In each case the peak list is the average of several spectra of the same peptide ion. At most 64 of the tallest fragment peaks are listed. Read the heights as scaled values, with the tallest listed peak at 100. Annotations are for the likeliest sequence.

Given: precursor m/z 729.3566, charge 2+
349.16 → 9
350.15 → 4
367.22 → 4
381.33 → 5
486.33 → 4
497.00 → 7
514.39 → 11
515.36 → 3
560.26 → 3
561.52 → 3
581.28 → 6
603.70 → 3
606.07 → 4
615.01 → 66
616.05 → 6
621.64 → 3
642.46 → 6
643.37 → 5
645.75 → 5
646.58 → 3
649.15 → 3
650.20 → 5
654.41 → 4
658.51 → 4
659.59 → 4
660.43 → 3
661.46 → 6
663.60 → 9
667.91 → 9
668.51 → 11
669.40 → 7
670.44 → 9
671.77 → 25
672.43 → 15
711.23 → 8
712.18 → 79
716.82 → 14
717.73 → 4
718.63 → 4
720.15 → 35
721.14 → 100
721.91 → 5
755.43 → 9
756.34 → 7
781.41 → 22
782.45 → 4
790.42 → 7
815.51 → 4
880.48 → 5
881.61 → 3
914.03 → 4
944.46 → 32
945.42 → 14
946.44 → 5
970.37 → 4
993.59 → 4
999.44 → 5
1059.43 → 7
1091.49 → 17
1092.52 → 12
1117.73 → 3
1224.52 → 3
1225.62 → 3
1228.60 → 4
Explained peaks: 381.33 = y3 +FSK, 581.28 = y5 +SI, 668.51 = y6 +S, 781.41 = y7 +I, 944.46 = y8 +Y, 1091.49 = y9 +F, 1228.60 = y10 +H, 615.01 = y10^2+, 671.77 = y11^2+ +N, 367.22 = b3 +DNH, 514.39 = b4 +F, 790.42 = b6 +YI, 1224.52 = b10, 349.16 = b3-H2O, 497.00 = b4-NH3, 1059.43 = b9-H2O, 649.15 = a5, 720.15 = precursor-H2O^2+, 721.14 = precursor-NH3^2+, 515.36 = b4 isotope, 782.45 = y7 isotope, 945.42 = y8 isotope, 1092.52 = y9 isotope
Sequences that fit:
  DNHFYISSIFSK (99%)
Chemical formula: C68H96N16O20
Monoisotopic mass: 1456.6987 Da
Share of listed intensity explained: 58%
Stretches of unproven order: S8-I9, S11-K12

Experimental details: The sample was sourced from Plasmodium falciparum. Fragmentation was done with CID. Low-resolution MS/MS; allow 0.5 m/z on fragment masses.